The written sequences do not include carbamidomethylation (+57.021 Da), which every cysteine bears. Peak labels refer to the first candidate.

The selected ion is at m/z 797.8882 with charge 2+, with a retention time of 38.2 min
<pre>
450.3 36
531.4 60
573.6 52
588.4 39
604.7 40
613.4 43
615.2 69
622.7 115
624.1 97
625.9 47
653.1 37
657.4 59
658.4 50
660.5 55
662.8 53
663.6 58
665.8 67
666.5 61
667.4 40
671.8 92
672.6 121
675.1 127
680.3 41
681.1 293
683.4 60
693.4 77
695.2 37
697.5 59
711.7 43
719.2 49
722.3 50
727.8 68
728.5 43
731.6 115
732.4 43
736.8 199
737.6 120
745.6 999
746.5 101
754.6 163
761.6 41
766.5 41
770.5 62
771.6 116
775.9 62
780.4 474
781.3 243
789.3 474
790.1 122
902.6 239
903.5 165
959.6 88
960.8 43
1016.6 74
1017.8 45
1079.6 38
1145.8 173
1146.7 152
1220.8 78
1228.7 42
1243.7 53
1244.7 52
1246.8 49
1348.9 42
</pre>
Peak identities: {"450.3": "y4", "693.4": "y7", "675.1": "y12^2", "531.4": "b4", "660.5": "b5", "902.6": "b7", "959.6": "b8", "1016.6": "b9", "1145.8": "b10", "1246.8": "b11", "624.1": "b11^2", "681.1": "b12^2", "745.6": "b13^2", "771.6": "b6-H2O", "1228.7": "b11-H2O", "761.6": "a6", "789.3": "precursor-H2O^2", "903.5": "b7+i", "1146.7": "b10+i"}
Top candidate: FVKREELGGETNES, probability 0.99
Chemical formula: C67H107N19O26; Precursor mass error: -1.0 ppm; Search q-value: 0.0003; Organism: Staphylococcus aureus; Observed mass: 1593.762 Da; Residues whose order the peaks leave open: F1-V2, K3-R4, E6-L7

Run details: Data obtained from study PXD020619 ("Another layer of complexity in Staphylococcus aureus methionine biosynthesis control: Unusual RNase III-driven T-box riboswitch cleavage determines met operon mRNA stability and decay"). The biological material was derived from Staphylococcus aureus subsp. aureus str. Newman. Digestion protease: trypsin. Frag. method: CID. Fragments were measured at unit resolution, so match them within 0.5 m/z.